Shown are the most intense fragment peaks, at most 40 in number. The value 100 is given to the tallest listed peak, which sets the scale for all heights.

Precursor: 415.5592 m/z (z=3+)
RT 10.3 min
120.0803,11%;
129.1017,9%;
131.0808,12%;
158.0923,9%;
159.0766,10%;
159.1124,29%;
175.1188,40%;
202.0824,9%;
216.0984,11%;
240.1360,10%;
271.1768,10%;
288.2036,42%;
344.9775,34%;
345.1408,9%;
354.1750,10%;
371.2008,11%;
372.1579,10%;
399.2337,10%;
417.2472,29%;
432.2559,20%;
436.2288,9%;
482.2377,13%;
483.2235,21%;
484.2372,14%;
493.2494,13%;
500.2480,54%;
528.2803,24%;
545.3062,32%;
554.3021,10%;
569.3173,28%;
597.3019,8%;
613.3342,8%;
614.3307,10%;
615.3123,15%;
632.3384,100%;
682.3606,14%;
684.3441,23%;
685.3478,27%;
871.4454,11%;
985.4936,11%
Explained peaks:
* 120.0803 = b2-H2O++
* 158.0923 = y1-NH3+
* 175.1188 = y1+
* 216.0984 = int. SQ
* 240.1360 = b2-NH3+
* 271.1768 = y2-NH3+
* 288.2036 = y2+
* 345.1408 = int. SQE
* 354.1750 = b3-NH3+
* 371.2008 = b3+
* 399.2337 = y3-H2O+
* 417.2472 = y3+
* 482.2377 = b4-H2O+
* 483.2235 = b4-NH3+
* 500.2480 = b4+
* 528.2803 = y4-NH3+
* 545.3062 = y4+
* 613.3342 = b5+
* 614.3307 = y5-H2O+
* 615.3123 = y5-NH3+
* 632.3384 = y5+
* 682.3606 = b6-H2O+
Proposed sequence: KQNEISQEIR, probability 99%
PTMs: none
Chemical formula: C51H89N17O19
Monoisotopic mass: 1243.6521 Da
Precursor mass error: +3.0 ppm
Intensity explained: 63%
Neutral mass: 1243.656 Da

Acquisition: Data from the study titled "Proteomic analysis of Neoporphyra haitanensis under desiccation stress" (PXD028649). In terms of species, the sample is from Pyropia haitanensis. Proteins were cut into peptides with trypsin. The spectra come from Orbitrap Fusion Lumos, and fragmentation was by HCD.